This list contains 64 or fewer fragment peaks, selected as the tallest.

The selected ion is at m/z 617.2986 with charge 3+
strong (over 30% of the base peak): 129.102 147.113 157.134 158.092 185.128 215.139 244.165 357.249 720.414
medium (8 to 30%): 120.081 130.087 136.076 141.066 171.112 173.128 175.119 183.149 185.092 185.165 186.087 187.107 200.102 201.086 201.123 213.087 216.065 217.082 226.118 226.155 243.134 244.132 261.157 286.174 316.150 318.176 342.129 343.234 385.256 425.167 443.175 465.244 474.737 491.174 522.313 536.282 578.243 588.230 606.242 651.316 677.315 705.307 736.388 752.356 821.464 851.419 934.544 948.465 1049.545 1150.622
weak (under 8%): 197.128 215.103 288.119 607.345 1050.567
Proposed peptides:
1. LEDKEGPTEVTDAFGNK: secure, 99%
PTMs: none | Formula: C79H124N20O31 | Calculated mass: 1848.8741 Da | Error: -0.1 ppm | Backbone bonds with an ion: 9 of 16 | Measured neutral mass: 1848.874 Da | Stretches of unproven order: L1-E2, D3-E9
Peaks accounted for: immonium F = 120.08, y(1)-H2O = 129.10, y(1)-NH3 = 130.09, y(1) = 147.11, a(2) = 215.14, b(2) = 243.13, y(2)-NH3 = 244.13, y(2) = 261.16, y(3) = 318.18, y(4) = 465.24, y(5) = 536.28, y(6) = 651.32, y(7) = 752.36, y(8) = 851.42

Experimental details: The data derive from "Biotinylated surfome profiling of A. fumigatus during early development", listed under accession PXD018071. The sample was sourced from Aspergillus fumigatus CEA10. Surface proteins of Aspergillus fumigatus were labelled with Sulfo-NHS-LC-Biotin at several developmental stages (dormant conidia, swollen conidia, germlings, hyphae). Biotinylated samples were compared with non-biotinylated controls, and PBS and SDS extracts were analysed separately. Sample conditions: strain: CEA10; extract: SDS buffer extract. Peptides were generated by digestion with trypsin. Acquisition was done on Q Exactive HF.